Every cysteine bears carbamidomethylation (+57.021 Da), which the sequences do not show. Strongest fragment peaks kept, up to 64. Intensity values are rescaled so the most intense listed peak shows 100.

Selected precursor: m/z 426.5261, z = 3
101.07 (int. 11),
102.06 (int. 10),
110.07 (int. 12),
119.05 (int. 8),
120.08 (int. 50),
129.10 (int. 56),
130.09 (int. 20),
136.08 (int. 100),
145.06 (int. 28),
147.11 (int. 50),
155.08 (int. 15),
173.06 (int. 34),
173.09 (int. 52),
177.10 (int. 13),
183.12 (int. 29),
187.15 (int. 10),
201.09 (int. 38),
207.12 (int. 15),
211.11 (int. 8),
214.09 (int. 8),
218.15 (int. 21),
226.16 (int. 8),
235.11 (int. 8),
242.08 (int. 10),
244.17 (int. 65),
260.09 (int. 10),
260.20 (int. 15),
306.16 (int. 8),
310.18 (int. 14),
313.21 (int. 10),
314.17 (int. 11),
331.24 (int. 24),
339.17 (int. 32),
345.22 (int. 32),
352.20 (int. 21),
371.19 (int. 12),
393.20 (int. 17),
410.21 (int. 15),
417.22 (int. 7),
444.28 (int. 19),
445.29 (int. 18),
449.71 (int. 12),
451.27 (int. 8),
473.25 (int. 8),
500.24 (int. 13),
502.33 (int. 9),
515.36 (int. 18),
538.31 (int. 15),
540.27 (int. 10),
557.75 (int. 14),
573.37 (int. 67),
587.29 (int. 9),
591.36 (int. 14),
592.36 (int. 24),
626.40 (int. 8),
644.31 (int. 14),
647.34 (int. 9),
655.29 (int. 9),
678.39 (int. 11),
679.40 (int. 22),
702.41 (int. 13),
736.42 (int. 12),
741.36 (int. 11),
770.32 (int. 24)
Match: YDTKDDFSMR
Certainty: 0.99
Chemical formula: C54H80N14O20S | Calculated mass: 1276.5394 Da | Precursor error: +13.3 ppm | Matched intensity: 20% | Species: Carnobacterium maltaromaticum | Order not fixed by the main ion series: M9-R10
Identified fragments: y2 = 306.16; y3 = 393.20; y4 = 540.27; y5 = 655.29; y6 = 770.32; y7(2+) = 449.71; y8(2+) = 500.24; y9(2+) = 557.75; immonium F = 120.08; immonium Y = 136.08

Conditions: Conditions of this sample: material: bacterial cells; medium: meat simulation medium; time: exponential growth phase. The peptides result from digestion with trypsin. Mass spectrometer Q Exactive HF-X, fragmentation HCD.